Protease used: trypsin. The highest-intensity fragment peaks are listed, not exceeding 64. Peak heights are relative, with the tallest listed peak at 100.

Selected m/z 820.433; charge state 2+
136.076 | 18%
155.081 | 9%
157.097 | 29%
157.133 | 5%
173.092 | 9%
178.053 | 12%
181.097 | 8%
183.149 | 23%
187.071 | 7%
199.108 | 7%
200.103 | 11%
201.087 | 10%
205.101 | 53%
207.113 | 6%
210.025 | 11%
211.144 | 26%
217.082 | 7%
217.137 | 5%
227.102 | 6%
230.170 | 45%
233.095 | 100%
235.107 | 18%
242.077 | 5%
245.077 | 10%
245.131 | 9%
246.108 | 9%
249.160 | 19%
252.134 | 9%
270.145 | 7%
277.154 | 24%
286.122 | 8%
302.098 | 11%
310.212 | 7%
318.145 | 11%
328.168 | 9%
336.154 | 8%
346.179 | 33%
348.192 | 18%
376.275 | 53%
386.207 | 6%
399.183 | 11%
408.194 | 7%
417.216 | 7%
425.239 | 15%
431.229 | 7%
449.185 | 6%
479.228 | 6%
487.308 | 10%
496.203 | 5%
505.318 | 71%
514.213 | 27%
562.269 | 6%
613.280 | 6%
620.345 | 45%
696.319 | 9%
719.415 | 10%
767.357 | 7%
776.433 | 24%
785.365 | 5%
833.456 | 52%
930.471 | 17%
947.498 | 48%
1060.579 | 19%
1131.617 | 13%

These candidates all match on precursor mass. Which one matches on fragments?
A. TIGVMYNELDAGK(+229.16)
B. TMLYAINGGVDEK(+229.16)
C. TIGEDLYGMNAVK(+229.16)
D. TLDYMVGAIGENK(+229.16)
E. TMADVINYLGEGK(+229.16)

B = TMLYAINGGVDEK(+229.16). The matched b and y ions number 1 for A, 11 for B, 2 for C, 1 for D and 2 for E.

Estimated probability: 0.99
Fragment ions:
  136.076 imm(Y)
  157.097 int GV
  205.101 a2
  207.113 int YA-CO
  217.082 int DE-CO
  217.137 int ML-CO
  230.170 cleaved tag
  233.095 b2
  235.107 int YA
  245.077 int DE
  245.131 int ML
  249.160 int LY-CO
  277.154 int LY
  328.168 b3-H2O
  346.179 b3
  348.192 int LYA
  376.275 y1
  408.194 int MLY
  487.308 y2-H2O
  505.318 y2
  562.269 b5-H2O
  620.345 y3
  719.415 y4
  776.433 y5
  833.456 y6
  930.471 y7-NH3
  947.498 y7
  1060.579 y8
  1131.617 y9